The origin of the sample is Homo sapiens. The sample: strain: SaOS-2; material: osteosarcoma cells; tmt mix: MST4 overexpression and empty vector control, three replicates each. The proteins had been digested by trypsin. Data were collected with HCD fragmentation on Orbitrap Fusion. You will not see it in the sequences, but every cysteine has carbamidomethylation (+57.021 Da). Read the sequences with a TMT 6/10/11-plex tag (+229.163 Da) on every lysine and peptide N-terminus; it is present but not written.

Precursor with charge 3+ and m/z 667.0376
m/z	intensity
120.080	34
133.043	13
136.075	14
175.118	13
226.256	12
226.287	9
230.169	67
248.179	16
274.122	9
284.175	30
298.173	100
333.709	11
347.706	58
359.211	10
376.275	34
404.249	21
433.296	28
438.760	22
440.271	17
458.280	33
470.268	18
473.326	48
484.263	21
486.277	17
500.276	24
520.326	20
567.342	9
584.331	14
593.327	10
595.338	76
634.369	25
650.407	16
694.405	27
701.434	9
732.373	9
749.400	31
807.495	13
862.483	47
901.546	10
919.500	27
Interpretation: EVHVLCLGLDNSGK
ID confidence: confident, 99%
Elemental formula: C81[13C]8H149N21[15N]2O26S | Theoretical neutral mass: 1998.0974 Da | Mass error: -3.2 ppm | Share of listed intensity explained: 68% | Bond coverage: 13 of 13 | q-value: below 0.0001 | Protein: ADP-ribosylation factor-like protein 6 (ARL6, Q9H0F7)
Marked peaks: y1+ at 376.275; y2+ at 433.296; y3+ at 520.326; y4+ at 634.369; y5+ at 749.400; y6+ at 862.483; y7+ at 919.500; b1+ at 359.211; b2+ at 458.280; b3+ at 595.338; b3++ at 298.173; b4+ at 694.405; b4++ at 347.706; b5+ at 807.495; b5++ at 404.249; b6++ at 484.263; y5-NH3+ at 732.373; b2-H2O+ at 440.271; a3+ at 567.342; LC internal at 274.122; C(cam) immonium at 133.043; whole tag at 230.169